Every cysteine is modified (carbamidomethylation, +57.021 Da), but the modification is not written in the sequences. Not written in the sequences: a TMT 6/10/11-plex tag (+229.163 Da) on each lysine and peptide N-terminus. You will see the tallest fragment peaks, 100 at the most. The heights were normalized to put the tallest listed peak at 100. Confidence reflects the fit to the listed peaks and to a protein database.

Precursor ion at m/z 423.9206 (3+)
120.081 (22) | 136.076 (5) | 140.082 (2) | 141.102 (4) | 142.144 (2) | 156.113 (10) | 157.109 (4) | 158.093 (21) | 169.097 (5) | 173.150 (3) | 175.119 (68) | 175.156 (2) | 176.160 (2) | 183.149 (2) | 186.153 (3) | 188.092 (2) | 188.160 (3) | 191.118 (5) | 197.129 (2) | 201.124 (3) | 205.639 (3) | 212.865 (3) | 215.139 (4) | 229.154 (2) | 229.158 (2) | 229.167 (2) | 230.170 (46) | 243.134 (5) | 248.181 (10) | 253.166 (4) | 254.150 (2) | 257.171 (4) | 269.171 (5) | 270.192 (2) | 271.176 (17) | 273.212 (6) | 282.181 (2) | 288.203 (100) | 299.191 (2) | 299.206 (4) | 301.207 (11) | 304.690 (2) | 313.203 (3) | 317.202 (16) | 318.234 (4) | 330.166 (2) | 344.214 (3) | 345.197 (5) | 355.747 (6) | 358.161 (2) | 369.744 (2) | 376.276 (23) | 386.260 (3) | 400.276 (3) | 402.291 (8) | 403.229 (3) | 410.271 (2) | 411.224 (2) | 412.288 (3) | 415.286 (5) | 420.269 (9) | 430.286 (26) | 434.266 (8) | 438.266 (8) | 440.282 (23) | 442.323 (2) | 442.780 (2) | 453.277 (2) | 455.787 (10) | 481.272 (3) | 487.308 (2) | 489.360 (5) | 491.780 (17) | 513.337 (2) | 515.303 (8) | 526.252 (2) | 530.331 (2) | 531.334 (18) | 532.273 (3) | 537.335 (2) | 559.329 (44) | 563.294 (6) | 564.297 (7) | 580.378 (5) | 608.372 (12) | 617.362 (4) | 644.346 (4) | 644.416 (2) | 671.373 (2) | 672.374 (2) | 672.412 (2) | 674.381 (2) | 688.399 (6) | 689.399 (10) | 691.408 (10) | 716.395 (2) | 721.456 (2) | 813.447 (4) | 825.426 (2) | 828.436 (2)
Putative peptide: ARPALEDLR (99%)
Error: -0.3 ppm
Bonds covered: 8 of 8
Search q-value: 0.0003
Organism: Mus musculus
Matched peaks:
141.10: int PA-CO
157.11: y1-H2O
158.09: y1-NH3
169.10: int PA
175.12: y1
215.14: int LE-CO
229.16: b2 2+
230.17: tag ion
243.13: int LE
269.17: b3-NH3 2+
270.19: y2-H2O
271.18: y2-NH3
273.21: a1
282.18: int PAL
288.20: y2
301.21: b1
304.69: b4-NH3 2+
313.20: b4 2+
358.16: int LED
369.74: b5 2+
403.23: y3
411.22: int PALE
434.27: b6 2+
440.28: b2-NH3
491.78: b7 2+
526.25: int PALED
532.27: y4
537.34: b3-NH3
608.37: b4-NH3
716.40: y6
721.46: b5-NH3
813.45: y7

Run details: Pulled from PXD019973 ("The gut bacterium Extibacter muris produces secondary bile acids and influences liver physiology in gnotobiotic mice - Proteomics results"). Sample origin: Mus musculus. Recorded for this sample: material: liver. The peptides come from proteins digested with trypsin. Tandem mass spectra were obtained on Q Exactive HF.